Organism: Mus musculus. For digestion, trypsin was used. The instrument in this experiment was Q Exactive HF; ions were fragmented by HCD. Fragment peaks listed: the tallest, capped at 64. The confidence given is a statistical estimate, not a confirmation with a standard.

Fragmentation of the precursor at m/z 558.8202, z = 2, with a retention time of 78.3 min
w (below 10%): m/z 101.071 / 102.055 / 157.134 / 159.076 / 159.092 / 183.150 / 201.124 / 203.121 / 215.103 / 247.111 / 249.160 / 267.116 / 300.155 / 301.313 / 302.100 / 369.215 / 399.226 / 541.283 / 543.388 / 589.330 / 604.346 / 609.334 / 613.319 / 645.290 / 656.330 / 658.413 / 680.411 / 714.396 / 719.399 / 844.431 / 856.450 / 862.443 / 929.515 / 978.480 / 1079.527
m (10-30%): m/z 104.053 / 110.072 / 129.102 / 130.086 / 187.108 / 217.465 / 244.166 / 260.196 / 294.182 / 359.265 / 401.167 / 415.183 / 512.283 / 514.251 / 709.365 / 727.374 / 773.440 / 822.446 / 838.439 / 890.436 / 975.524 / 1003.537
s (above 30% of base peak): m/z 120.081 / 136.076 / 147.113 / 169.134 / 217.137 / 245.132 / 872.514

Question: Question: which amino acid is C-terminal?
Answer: Residue: lysine (K).

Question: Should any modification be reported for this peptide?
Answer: None.

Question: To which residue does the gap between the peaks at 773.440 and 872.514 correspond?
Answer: The observed gap, 99.074, agrees with the residue mass of valine (V), 99.068.

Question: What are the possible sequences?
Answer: {"IMVDDAIVIK": "99%"}

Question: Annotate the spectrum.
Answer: y1 at 147.113 | y2 at 260.196 | y3 at 359.265 | y5 at 543.388 | y6 at 658.413 | y7 at 773.440 | y8 at 872.514 | b2 at 245.132 | b6 at 645.290 | y1-H2O at 129.102 | y1-NH3 at 130.086 | a2 at 217.137 | DAI internal at 300.155 | DDA internal at 302.100 | DAIV internal at 399.226 | VDDA internal at 401.167 | DDAI internal at 415.183 | imm(M) at 104.053

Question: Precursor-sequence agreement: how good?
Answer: Error -0.2 ppm vs. calculated m/z 558.8203.

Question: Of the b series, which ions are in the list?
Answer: b2 and b6.

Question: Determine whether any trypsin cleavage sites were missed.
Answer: Missed sites: 0.